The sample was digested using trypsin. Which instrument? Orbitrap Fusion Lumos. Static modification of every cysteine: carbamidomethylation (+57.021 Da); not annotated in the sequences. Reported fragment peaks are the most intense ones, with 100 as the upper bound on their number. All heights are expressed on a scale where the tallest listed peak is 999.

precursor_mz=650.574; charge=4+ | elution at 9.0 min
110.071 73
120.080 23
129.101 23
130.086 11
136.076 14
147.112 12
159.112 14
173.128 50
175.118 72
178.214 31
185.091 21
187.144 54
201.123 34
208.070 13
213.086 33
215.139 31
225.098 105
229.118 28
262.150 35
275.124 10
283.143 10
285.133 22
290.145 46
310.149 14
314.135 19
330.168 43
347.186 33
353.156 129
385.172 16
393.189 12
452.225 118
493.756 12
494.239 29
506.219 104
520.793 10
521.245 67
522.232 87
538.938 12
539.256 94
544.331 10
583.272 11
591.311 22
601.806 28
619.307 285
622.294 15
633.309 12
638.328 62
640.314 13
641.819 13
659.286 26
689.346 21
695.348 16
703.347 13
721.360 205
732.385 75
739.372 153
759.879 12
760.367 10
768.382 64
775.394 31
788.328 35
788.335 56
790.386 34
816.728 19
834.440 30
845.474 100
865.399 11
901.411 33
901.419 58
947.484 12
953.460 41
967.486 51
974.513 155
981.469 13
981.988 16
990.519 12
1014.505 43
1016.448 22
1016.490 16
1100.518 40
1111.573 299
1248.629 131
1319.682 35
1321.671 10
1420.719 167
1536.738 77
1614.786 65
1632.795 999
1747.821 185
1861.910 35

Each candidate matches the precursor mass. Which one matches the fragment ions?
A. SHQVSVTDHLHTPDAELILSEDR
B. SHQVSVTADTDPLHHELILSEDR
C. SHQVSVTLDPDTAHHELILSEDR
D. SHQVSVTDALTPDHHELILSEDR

The answer is C, SHQVSVTLDPDTAHHELILSEDR. The number of matched b and y ions is 14 for A, 16 for B, 23 for C and 16 for D.

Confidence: 0.99
Peaks accounted for:
m/z 110.071: Imm-H
m/z 173.128: int(VT-CO)
m/z 175.118: y1
m/z 185.091: int(DP-CO)
m/z 187.144: int(TL-CO)
m/z 201.123: int(VT)
m/z 213.086: int(DP)
m/z 215.139: int(TL)
m/z 225.098: b2
m/z 229.118: int(LD)
m/z 275.124: int(HH)
m/z 290.145: y2
m/z 310.149: int(TAH)
m/z 314.135: int(PDT)
m/z 330.168: int(TLD)
m/z 353.156: b3
m/z 385.172: int(PDTA)
m/z 452.225: b4
m/z 506.219: y4
m/z 521.245: b5-H2O
m/z 522.232: b5-NH3
m/z 539.256: b5
m/z 583.272: y15^3
m/z 619.307: y5
m/z 638.328: b6
m/z 659.286: int(PDTAHH)
m/z 721.360: b7-H2O
m/z 732.385: y6
m/z 739.372: b7
m/z 768.382: y13^2
m/z 834.440: b8-H2O
m/z 845.474: y7
m/z 865.399: y15-H2O^2
m/z 967.486: b9
m/z 974.513: y8
m/z 981.469: y17^2
m/z 981.988: b18-H2O^2
m/z 1111.573: y9
m/z 1248.629: y10
m/z 1319.682: y11
m/z 1420.719: y12
m/z 1614.786: y14-H2O
m/z 1632.795: y14
m/z 1747.821: y15